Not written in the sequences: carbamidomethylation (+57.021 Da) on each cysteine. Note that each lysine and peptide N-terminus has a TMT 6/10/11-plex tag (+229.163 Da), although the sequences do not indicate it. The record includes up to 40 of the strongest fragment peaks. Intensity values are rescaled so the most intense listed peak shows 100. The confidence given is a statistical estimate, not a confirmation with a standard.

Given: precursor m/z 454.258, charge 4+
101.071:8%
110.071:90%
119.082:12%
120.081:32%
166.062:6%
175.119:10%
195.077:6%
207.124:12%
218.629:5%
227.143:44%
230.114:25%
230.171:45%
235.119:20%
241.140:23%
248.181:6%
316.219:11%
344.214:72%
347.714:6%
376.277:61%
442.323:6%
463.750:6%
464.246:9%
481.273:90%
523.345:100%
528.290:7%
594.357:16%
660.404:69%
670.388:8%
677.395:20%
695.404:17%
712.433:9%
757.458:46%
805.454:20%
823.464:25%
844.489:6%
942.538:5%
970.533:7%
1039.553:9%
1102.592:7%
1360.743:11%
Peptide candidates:
1) NHLTQFSPHFK (confidence 99%)
Monoisotopic mass: 1813.0041 Da
Bonds covered: 10 of 10
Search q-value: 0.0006
Source protein: Glycogen debranching enzyme (AGL, P35573)
Measured neutral mass: 1813.003 Da
Order not shown by the fragments: none
Ion assignments:
ion	m/z
immonium Q	101.07
immonium H	110.07
immonium F	120.08
internal PH-CO	207.12
internal TQ	230.11
cleaved tag	230.17
internal PH	235.12
b2^2+	241.14
a1	316.22
b1	344.21
y1	376.28
b2-NH3	464.25
b2	481.27
y2	523.35
b3	594.36
y3	660.40
b4-H2O	677.40
b4	695.40
y4	757.46
b5-H2O	805.45
b5	823.46
y5	844.49
a6	942.54
b6	970.53
b7-H2O	1039.55
y7-NH3	1102.59

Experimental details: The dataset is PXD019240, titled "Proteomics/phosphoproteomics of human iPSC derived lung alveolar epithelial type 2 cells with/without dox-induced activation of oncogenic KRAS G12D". This sample is of Homo sapiens origin. Recorded for this sample: strain: iPSC line with NKX2-1 GFP and SFTPC tdTomato reporters; material: iPSC-derived alveolar epithelial type 2 cells; genotype: doxycycline-inducible KRAS G12D in AAVS1; extract: whole proteome; tmt mix: doxycycline vs vehicle. The protease here was trypsin. Recorded on Q Exactive HF-X. These are deconvoluted peaks, so an ion of higher charge, the precursor included, can appear at its 1+ m/z.